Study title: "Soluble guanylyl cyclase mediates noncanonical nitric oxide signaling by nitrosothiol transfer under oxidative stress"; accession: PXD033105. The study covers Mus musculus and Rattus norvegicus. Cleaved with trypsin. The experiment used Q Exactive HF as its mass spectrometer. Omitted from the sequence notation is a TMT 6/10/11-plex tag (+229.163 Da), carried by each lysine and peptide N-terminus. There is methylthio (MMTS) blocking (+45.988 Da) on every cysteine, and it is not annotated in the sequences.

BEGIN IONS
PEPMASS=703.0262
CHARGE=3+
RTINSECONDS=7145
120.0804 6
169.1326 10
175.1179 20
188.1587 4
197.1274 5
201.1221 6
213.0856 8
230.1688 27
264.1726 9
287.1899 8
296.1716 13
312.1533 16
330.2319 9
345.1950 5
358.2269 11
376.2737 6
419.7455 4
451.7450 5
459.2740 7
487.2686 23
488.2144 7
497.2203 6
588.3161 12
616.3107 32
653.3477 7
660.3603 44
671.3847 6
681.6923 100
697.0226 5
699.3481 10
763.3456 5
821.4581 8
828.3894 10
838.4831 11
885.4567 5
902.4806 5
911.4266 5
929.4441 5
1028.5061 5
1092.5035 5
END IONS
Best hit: GAEEM(ox)ETVIPVDIM(ox)RR - high, 99%
PTMs: oxidation on M5 and oxidation on M14
Formula: C85[13C]4H152N23[15N]O30S2
Calculated monoisotopic mass: 2106.0652 Da
Precursor mass error: -4.0 ppm
Intensity explained: 72%
Protein match: Parkinson disease protein 7 homolog (Park7, O88767)
Species: Rattus norvegicus
Measured neutral mass: 2106.057 Da
Peaks accounted for:
| m/z | ion |
|---|---|
| 175.1179 | y1 |
| 230.1688 | tag ion |
| 264.1726 | y4-CH4SO++ |
| 287.1899 | b1 |
| 296.1716 | y4++ |
| 312.1533 | int PVD |
| 330.2319 | a2 |
| 358.2269 | b2 |
| 419.7455 | y7-CH4SO++ |
| 451.7450 | y7++ |
| 459.2740 | a3 |
| 487.2686 | b3 |
| 588.3161 | a4 |
| 616.3107 | b4 |
| 681.6923 | parent-CH4SO+++ |
| 697.0226 | parent-H2O+++ |
| 699.3481 | b5-CH4SO |
| 763.3456 | b5 |
| 828.3894 | b6-CH4SO |
| 838.4831 | y7-CH4SO |
| 885.4567 | y7-NH3 |
| 902.4806 | y7 |
| 1028.5061 | b8-CH4SO |
| 1092.5035 | b8 |